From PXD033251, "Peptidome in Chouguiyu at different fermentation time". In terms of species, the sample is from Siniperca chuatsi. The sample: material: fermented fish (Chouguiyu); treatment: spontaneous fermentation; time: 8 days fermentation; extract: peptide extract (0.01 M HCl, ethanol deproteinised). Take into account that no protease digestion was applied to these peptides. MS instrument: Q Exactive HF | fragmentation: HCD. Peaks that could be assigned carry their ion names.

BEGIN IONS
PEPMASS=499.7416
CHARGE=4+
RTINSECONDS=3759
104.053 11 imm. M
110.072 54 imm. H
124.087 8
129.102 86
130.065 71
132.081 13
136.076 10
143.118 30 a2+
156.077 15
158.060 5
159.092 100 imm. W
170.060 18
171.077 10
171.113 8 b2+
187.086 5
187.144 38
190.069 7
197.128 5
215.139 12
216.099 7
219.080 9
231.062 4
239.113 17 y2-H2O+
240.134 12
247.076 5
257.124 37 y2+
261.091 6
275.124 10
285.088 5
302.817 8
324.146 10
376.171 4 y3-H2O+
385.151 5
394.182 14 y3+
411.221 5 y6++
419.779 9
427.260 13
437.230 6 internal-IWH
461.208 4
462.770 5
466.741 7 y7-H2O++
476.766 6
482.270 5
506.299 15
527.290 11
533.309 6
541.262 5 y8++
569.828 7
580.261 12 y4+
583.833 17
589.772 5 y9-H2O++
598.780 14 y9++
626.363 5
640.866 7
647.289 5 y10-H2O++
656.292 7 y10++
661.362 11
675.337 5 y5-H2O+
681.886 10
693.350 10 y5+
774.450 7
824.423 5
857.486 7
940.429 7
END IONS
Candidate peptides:
1) GIITNWDDMEKIWHHT (prob. 99%)
Mods: none
Molecular formula: C90H130N24O26S
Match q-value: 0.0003
Order not shown by the fragments: G1-I2, I3-W6, M9-E10, H15-T16